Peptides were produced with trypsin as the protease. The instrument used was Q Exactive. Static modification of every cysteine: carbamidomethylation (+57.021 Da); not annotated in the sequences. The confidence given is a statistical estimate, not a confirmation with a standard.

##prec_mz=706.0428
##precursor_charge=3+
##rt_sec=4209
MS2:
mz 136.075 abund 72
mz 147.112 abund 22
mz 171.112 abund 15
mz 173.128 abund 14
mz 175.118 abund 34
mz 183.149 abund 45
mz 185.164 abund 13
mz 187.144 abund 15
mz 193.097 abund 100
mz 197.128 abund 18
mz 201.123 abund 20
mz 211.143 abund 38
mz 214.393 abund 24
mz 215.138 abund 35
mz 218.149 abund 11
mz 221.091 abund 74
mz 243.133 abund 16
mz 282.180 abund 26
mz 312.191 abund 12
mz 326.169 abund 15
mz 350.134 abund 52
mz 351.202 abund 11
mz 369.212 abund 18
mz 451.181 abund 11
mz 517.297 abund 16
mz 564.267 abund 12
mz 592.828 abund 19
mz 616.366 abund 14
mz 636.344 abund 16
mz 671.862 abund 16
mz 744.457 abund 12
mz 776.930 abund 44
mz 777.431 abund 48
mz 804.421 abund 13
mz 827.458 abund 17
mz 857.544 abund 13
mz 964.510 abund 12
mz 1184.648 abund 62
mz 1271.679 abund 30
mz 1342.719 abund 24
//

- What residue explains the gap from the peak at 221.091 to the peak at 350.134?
  They sit 129.043 apart, and that matches glutamate (E) (residue mass 129.043).

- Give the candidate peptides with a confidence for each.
  GYEITPLASPN(deam)DIKVGELAK
How sure: 95%
Other contenders: none

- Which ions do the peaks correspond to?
  - y1, 147.112
- y2, 218.149
- y5, 517.297
- y6, 616.366
- y7, 744.457
- y8, 857.544
- y11, 1184.648
- y11(2+), 592.828
- y12, 1271.679
- y12(2+), 636.344
- y13, 1342.719
- y13(2+), 671.862
- y15(2+), 776.930
- y16(2+), 827.458
- b2, 221.091
- b3, 350.134
- b5, 564.267
- y2-NH3, 201.123
- a2, 193.097
- internal-PL-CO, 183.149
- internal-IT-CO, 187.144
- internal-IT-H2O, 197.128
- internal-PL, 211.143
- internal-IT, 215.138
- internal-EI, 243.133
- internal-PLA, 282.180
- internal-ITP, 312.191
- internal-PLAS, 369.212
- imm. Y, 136.075
- y15(2+) iso1, 777.431

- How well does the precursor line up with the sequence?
  The theoretical m/z is 706.0439, which gives an error of -1.6 ppm.

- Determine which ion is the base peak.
  Identity of m/z 193.097: a2 - the first 2 residues (GY), charge 1+, minus CO.